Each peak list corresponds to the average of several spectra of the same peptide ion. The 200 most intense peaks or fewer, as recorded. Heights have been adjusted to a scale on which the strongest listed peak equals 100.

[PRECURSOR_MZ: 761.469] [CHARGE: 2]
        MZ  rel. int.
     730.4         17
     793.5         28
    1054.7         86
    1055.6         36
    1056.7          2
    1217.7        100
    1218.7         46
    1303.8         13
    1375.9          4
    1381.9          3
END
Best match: [iTRAQ8plex]-YLVLPSLISGR
Conf.: 0.60
Competing matches: anything else (confidence 0.40)
Peak identities:
793.5,b4
1054.7,y10
1055.6,y10 13C

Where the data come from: Species: Arabidopsis thaliana. Method used for fragmentation: CID. The fragment scans are low resolution (about ±0.5 m/z).